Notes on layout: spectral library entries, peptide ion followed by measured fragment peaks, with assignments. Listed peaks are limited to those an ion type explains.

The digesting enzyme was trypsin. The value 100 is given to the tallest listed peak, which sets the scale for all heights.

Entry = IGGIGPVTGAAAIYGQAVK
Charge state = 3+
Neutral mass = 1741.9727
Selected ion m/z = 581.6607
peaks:
313.219 : 10 a4
341.218 : 4 b4
349.146 : 8 YGQ internal
370.240 : 5 a5
398.237 : 10 b5
426.230 : 3 PVTGA internal
428.251 : 3 y4-NH3
485.266 : 9 y5-NH3
495.286 : 5 b6
502.292 : 47 y5
566.360 : 6 a7
576.342 : 5 b7-H2O
594.358 : 12 b7
665.358 : 100 y6
673.374 : 4 y14^2
677.395 : 4 b8-H2O
695.405 : 5 b8
734.408 : 13 b9-H2O
752.426 : 33 b9
778.429 : 5 y17-NH3^2
778.439 : 33 y7
805.457 : 4 b10-H2O
823.460 : 18 b10
849.483 : 26 y8
894.507 : 10 b11
920.519 : 5 y9
921.527 : 5 y9+i
947.528 : 5 b12-H2O
965.530 : 18 b12
1048.568 : 3 y11
//
How sure: 0.99

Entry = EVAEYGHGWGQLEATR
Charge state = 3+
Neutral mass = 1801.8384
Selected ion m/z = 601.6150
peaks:
330.171 : 3 y3-NH3
347.198 : 11 y3
350.187 : 3 y6-H2O^2
379.199 : 3 y7-NH3^2
411.184 : 6 b4-H2O
476.242 : 29 y4
487.185 : 2 EYGH internal
574.237 : 3 b5-H2O
577.789 : 10 y10^2
589.323 : 18 y5
607.755 : 2 b11^2
717.380 : 8 y6
743.346 : 8 y13-H2O^2
752.345 : 20 y13^2
774.400 : 15 y7
779.354 : 5 y14-NH3^2
786.330 : 5 b7
999.488 : 2 y9-H2O
1068.448 : 3 b10-H2O
1194.546 : 9 y11-NH3
1211.589 : 19 y11
1374.651 : 35 y12
1503.681 : 42 y13
1574.729 : 100 y14
//
How sure: 0.99

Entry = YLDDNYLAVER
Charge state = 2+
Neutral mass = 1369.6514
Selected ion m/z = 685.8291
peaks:
249.154 : 29 a2
277.149 : 14 b2
392.178 : 8 b3
403.223 : 22 y3
474.264 : 46 y4
507.201 : 16 b4
587.345 : 66 y5
593.256 : 7 a5
604.218 : 8 b5-NH3
604.292 : 10 y10^2
621.249 : 6 b5
750.409 : 31 y6
756.315 : 11 a6
767.281 : 15 b6-NH3
784.316 : 15 b6
979.487 : 29 y8
1067.508 : 6 b9
1077.483 : 7 y9-NH3
1094.509 : 100 y9
1370.648 : 71 parent
//
How sure: 0.99